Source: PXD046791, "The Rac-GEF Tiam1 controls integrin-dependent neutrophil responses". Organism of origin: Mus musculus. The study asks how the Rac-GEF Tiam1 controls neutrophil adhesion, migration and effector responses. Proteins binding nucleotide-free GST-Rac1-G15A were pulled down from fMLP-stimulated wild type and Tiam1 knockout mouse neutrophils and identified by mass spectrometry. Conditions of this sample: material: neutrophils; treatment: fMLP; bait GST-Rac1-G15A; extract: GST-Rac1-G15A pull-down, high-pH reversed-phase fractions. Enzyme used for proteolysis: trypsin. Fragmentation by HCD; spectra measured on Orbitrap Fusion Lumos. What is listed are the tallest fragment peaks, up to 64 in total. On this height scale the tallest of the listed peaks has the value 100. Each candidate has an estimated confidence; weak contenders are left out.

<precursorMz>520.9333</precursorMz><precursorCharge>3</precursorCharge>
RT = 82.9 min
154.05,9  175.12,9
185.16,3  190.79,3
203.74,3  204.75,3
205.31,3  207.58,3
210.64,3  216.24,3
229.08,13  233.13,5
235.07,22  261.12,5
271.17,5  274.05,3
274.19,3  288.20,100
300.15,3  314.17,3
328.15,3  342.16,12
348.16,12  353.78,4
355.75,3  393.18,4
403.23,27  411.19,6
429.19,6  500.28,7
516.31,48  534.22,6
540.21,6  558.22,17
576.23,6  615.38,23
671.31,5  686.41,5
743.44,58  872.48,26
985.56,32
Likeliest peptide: [+27.9949]-AEISM[+15.9949]LEGAVLDIR, strong
Chemical formula: C66H113N17O24S | Explained intensity: 86% | Backbone bonds with an ion: 12 of 13 | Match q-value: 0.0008 | Taxon: Schistosoma japonicum
Fragment matches:
154.05,9(unassigned)  175.12,9(y1)
185.16,3(unassigned)  190.79,3(unassigned)
203.74,3(unassigned)  204.75,3(unassigned)
205.31,3(unassigned)  207.58,3(unassigned)
210.64,3(unassigned)  216.24,3(unassigned)
229.08,13(b2)  233.13,5(internal M[+15.9949]L-CO)
235.07,22(internal SM[+15.9949])  261.12,5(internal M[+15.9949]L)
271.17,5(y2-NH3)  274.05,3(unassigned)
274.19,3(unassigned)  288.20,100(y2)
300.15,3(internal LEG)  314.17,3(a3)
328.15,3(unassigned)  342.16,12(b3)
348.16,12(internal ISM[+15.9949])  353.78,4(unassigned)
355.75,3(unassigned)  393.18,4(unassigned)
403.23,27(y3)  411.19,6(b4-H2O)
429.19,6(b4)  500.28,7(unassigned)
516.31,48(y4)  534.22,6(unassigned)
540.21,6(unassigned)  558.22,17(b5-H2O)
576.23,6(b5)  615.38,23(y5)
671.31,5(b6-H2O)  686.41,5(y6)
743.44,58(y7)  872.48,26(y8)
985.56,32(y9)